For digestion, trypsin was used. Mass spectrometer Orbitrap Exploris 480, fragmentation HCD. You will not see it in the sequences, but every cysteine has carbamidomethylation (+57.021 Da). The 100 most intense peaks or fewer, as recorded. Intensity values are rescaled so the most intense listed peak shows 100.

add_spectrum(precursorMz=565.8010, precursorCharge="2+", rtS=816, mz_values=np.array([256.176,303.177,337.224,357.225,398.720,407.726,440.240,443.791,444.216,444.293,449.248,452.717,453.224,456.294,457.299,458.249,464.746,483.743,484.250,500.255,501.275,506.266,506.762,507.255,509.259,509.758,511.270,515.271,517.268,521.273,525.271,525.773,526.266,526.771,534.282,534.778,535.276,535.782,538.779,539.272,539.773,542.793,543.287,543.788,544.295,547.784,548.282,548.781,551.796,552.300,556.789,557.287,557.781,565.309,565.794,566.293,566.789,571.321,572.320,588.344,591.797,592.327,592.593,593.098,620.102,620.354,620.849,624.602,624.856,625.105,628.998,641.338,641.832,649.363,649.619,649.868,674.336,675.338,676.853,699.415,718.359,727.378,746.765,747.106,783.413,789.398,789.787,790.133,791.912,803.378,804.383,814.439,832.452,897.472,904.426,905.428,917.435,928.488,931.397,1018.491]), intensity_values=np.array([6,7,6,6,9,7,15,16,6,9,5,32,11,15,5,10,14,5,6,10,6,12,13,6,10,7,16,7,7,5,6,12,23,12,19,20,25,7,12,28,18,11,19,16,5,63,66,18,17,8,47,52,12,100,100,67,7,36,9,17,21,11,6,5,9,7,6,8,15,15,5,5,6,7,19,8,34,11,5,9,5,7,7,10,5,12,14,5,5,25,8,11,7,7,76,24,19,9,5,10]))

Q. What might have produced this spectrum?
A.
1. LLTEYAHQR: secure, 99%

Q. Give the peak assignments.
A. y2 (303.177), y3 (440.240), y7^2+ (452.717), y8-18^2+ (500.255), y8^2+ (509.259), y8^2+ M+1 (509.758), y4 (511.270), precursor-17^2+ (557.287), y5 (674.336), y5 M+1 (675.338), y6 (803.378), y6 M+1 (804.383), y7 (904.426), y7 M+1 (905.428)

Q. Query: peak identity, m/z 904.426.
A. That's y7 at m/z 904.426, in other words the last 7 residues (TEYAHQR), charge 1+.

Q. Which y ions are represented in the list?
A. y2, y3, y4, y5, y6, y7 and y8.

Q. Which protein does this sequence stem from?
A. Serine O-acetyltransferase (MXAN_1572, Q1DBZ9), residues 149 to 157.

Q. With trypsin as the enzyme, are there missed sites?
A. The peptide contains none.